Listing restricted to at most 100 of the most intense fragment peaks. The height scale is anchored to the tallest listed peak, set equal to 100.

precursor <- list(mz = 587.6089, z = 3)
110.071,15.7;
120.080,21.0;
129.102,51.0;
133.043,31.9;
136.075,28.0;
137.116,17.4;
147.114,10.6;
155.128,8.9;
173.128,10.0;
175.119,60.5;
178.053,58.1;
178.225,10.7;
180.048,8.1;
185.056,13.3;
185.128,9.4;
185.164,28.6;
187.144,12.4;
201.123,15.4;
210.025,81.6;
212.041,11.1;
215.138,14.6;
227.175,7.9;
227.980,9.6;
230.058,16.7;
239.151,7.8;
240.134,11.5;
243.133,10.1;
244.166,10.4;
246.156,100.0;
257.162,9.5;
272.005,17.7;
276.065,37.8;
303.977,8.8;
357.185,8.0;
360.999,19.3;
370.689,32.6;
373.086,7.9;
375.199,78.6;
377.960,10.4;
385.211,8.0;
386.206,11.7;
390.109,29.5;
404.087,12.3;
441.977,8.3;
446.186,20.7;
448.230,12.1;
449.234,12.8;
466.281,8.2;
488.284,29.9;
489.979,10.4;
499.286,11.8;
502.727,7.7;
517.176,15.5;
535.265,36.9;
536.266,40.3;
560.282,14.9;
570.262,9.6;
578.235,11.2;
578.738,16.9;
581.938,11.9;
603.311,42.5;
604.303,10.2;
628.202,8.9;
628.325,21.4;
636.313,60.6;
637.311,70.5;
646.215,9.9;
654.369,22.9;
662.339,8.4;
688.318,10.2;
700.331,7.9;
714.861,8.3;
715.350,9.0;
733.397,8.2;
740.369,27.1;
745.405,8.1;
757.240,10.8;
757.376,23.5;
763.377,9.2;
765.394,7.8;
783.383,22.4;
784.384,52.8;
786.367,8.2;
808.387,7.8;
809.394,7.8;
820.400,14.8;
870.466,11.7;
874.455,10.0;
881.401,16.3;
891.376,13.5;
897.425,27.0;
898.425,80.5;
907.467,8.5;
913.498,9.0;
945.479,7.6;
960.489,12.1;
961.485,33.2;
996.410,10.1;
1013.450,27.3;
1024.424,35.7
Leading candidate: KQELEEIC(+47.98)HDLEAR [90%]
Precursor mass error: +0.1 ppm; Cleavages seen: 12 of 13; Protein: Myosin-9 (MYH9, P35579); Protein's organism: Homo sapiens; Measured neutral mass: 1759.805 Da; Order not shown by the fragments: K1-Q2
Ion assignments:
* 110.071 = imm(H)
* 120.080 = b2-H2O 2+
* 175.119 = y1
* 239.151 = b2-H2O
* 240.134 = b2-NH3
* 246.156 = y2
* 257.162 = b2
* 357.185 = y3-H2O
* 370.689 = y6 2+
* 375.199 = y3
* 386.206 = b3
* 404.087 = int(C(+47.98)HD)
* 446.186 = y7 2+
* 488.284 = y4
* 499.286 = b4
* 502.727 = y8 2+
* 517.176 = int(IC(+47.98)HD)
* 581.938 = prec-NH3 3+
* 603.311 = y5
* 628.325 = b5
* 688.318 = y11 2+
* 740.369 = y6
* 757.376 = b6
* 870.466 = b7
* 891.376 = y7

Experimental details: Sample from Homo sapiens. Experimental condition: strain: PC-3; material: cells; extract: streptavidin pull-down of APEX-biotinylated proteins; silac mix: light empty-vector APEX control and heavy APEX-G3BP1. Digested with trypsin. Instrument: Orbitrap Fusion Lumos, HCD.